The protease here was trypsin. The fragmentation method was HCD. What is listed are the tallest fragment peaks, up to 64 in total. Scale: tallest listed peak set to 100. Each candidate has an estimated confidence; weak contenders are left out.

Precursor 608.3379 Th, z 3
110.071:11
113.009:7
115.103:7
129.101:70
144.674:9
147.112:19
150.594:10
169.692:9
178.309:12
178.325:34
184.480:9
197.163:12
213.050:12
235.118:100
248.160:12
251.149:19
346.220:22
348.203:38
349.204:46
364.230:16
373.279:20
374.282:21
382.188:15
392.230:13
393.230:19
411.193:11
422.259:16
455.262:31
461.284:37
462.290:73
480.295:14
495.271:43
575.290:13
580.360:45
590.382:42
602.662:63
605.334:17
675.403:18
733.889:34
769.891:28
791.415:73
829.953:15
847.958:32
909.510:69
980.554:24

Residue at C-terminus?
Lysine [K].

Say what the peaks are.
y_1 +K (147.112) | y_2 +T (248.160) | y_6 (675.403) | y_8 +PH (909.510) | y_8^2 (455.262) | y_9 +A (980.554) | y_11^2 +TQ (605.334) | y_15^2 (791.415) | y_16^2 +I (847.958) | y_1-18 (129.101) | b_16-18^2 (829.953) | p-17^3 (602.662) | imm. H (110.071)

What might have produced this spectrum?
KIDGTVTQAPHSLLNTK, 99%

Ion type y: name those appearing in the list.
y1, y2, y6, y8, y9, y11, y15 and y16.

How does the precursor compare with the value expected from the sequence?
m/z calculated: 608.3389. Resulting error: -1.6 ppm.

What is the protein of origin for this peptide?
Mechanosensitive ion channel protein (FGENESH: predicted gene_3.62, A0A0K3CB35, Rhodotorula toruloides), residues 740 to 756 (not unique: other genes encoding it, 2).

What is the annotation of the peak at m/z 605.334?
Ion: y_11^2. m/z: 605.334. Corresponds to the last 11 residues (TQAPHSLLNTK), charge 2+.